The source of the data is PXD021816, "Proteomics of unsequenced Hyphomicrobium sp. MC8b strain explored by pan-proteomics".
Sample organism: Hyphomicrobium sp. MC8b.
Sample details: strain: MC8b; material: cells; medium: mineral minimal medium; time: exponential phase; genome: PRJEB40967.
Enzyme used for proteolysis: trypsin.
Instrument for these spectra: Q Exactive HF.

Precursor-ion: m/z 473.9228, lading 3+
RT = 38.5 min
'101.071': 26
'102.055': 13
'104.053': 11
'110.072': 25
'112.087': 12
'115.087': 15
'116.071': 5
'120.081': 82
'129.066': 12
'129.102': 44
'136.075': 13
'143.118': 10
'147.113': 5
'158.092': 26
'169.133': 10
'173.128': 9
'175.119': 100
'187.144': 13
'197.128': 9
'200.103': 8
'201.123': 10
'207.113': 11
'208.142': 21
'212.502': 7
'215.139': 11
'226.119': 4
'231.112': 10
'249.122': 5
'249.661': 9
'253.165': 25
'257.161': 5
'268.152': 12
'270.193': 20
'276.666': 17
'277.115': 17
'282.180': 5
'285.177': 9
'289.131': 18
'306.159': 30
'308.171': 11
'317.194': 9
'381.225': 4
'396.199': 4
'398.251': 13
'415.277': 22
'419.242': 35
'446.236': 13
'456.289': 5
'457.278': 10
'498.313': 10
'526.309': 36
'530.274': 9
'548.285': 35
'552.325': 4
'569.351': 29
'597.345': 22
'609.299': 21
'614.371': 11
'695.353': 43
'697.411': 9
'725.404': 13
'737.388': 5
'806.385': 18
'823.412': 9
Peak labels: imm. Q 101.071, imm. E 102.055, imm. M 104.053, imm. R-NH3 112.087, imm. F 120.081, y1-NH3 158.092, y1 175.119, int. QA 200.103, b2-NH3 253.165, b2 270.193, y2-NH3 289.131, y2 306.159, b3-NH3 381.225, b3 398.251, y3 419.242, a4 498.313, b4 526.309, y4-H2O 530.274, y4 548.285, a5 569.351, b5 597.345, y5 695.353, a6 697.411, b6 725.404, y6-NH3 806.385, y6 823.412
Possible identities:
1. LRQQAQFELMR | 0.99
Modified residues: none | Calculated monoisotopic mass: 1418.7453 Da | Mass error: +0.9 ppm | Explained intensity: 60% | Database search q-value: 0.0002 | Residues the ladder does not order: L1-R2